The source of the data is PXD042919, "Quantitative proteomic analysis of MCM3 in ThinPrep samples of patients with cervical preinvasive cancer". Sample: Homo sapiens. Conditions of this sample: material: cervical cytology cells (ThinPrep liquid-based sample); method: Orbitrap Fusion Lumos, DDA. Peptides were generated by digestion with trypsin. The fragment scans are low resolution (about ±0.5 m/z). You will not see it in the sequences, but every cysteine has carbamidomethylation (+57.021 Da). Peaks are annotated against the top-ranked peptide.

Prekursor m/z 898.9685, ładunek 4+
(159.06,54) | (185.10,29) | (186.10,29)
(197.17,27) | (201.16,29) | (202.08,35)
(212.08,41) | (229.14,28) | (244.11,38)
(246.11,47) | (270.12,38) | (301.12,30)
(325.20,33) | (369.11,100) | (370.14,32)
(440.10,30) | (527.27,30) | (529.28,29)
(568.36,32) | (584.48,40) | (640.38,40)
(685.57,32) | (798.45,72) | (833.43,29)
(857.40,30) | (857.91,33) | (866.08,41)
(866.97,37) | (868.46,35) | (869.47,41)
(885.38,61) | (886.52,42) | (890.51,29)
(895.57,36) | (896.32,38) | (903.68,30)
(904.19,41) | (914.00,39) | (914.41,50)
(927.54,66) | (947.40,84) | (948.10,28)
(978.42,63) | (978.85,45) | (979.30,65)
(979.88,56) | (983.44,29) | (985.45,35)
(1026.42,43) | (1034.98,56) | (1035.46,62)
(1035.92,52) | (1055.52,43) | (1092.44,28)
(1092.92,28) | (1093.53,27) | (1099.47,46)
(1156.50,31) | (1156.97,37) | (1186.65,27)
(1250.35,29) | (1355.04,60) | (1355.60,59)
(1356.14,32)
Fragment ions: 978.42 is b19++; 1035.46 is b20++; 885.38 is y9; 1355.04 is b26++; 159.06 is imm W; 914.41 is b18++; 246.11 is y2; 886.52 is y9 M+1; 866.08 is b25+++; 1156.50 is b22++; 857.40 is b17++; 301.12 is b2; 903.68 is b26+++; 983.44 is y30+++; 229.14 is y2-NH3; 1092.44 is y33-H2O+++
Top hit: WNTEDKVSHVSTGGGASLELLEGKVLPGVDALSNI - probable, 90%
PTMs: none | Molecular formula: C157H254N42O54 | Share of listed intensity explained: 26% | Cleavages seen: 10 of 34 | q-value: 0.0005 | Source protein: Phosphoglycerate kinase 1 (PGK1, P00558) | Taxon: Homo sapiens | Precursor neutral mass: 3591.845 Da | Order taken from the database: W1-N2, T3-D5, K6-S17, L21-E22, G23-V25, P27-S33, N34-I35